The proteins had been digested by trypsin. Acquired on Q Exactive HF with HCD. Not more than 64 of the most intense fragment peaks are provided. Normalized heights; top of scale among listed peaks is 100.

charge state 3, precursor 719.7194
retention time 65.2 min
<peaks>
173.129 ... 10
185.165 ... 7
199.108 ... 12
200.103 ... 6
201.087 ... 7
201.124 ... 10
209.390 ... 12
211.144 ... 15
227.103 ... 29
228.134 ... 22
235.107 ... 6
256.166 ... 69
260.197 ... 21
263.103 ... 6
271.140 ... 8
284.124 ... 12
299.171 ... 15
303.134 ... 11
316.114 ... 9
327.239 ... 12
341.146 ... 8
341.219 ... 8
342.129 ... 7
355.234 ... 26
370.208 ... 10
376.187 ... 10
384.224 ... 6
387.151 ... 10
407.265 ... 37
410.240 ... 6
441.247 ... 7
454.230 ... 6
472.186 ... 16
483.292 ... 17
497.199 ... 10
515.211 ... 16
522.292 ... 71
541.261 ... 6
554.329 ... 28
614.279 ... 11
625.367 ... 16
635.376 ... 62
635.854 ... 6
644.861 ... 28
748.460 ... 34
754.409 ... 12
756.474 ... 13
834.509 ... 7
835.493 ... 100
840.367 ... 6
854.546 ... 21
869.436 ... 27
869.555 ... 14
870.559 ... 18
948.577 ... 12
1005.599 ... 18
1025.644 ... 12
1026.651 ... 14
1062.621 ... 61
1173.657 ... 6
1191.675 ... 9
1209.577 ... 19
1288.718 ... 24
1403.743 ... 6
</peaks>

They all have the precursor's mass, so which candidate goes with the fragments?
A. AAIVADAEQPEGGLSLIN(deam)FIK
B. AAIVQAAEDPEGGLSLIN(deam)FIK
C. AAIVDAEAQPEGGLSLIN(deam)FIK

B
Counting the matched b and y ions gives 16 for A, 20 for B and 16 for C.

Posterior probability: 99%
Assignments:
mz,ion
173.13,internal-LS-CO
199.11,internal-PE-CO
200.10,internal-QA
201.09,internal-AE
201.12,internal-LS
227.10,internal-PE
228.13,internal-VQ
235.11,internal-N(deam)F-CO
256.17,b3
260.20,y2
263.10,internal-N(deam)F
271.14,internal-QAA
284.12,internal-PEG
299.17,internal-VQA
316.11,internal-AED
327.24,a4
341.15,internal-PEGG
341.22,internal-IVQ
342.13,internal-EDP
355.23,b4
370.21,internal-VQAA
376.19,internal-IN(deam)F
387.15,internal-AAED
407.27,y3
454.23,internal-PEGGL
483.29,b5
522.29,y4
541.26,internal-PEGGLS
554.33,b6
625.37,b7
635.38,y5
635.85,y12-H2O^2
644.86,y12^2
748.46,y6
754.41,b8
835.49,y7
869.44,b9
948.58,y8
1005.60,y9
1062.62,y10
1173.66,y11-H2O
1209.58,b13
1288.72,y12
1403.74,y13